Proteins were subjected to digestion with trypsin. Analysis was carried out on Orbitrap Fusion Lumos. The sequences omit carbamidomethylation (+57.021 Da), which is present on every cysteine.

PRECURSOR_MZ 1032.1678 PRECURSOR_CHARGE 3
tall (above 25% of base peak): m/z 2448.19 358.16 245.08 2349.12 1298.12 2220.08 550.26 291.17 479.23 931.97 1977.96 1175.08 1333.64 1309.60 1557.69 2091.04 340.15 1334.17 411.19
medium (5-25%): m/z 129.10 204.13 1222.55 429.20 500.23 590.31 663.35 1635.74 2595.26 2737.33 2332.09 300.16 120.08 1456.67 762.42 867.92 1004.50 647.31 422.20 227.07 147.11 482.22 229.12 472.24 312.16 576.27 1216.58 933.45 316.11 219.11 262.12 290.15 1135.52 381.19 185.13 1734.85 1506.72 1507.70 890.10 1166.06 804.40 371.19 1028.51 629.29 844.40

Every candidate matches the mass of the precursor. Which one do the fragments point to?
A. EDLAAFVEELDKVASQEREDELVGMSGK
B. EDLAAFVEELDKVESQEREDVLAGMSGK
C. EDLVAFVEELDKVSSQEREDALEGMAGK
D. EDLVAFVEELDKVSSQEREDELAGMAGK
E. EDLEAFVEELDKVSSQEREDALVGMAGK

EDLAAFVEELDKVESQEREDVLAGMSGK, labeled B.

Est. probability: 99%
Peak labels: 2448.19: y22, 358.16: b3, 245.08: b2, 2349.12: y21, 1298.12: y23^2+, 2220.08: y20, 550.26: y6, 291.17: y3, 479.23: y5, 931.97: y17^2+, 1977.96: y18, 1333.64: y24^2+, 2091.04: y19, 340.15: b3-H2O, 411.19: b4-H2O, 129.10: y1-H2O, 204.13: y2, 429.20: b4, 500.23: b5, 663.35: y7, 1635.74: y15, 2595.26: y23, 2737.33: y25, 2332.09: y21-NH3, 300.16: internal DLA, 120.08: imm F, 762.42: y8, 867.92: y16^2+, 647.31: b6, 422.20: y4, 227.07: b2-H2O, 147.11: y1, 482.22: b5-H2O, 229.12: internal DL, 472.24: a5, 1216.58: b21^2+, 219.11: internal AF, 290.15: internal AAF, 185.13: internal LA, 1734.85: y16, 1506.72: y14, 1166.06: y21-H2O^2+, 371.19: internal DLAA, 629.29: b6-H2O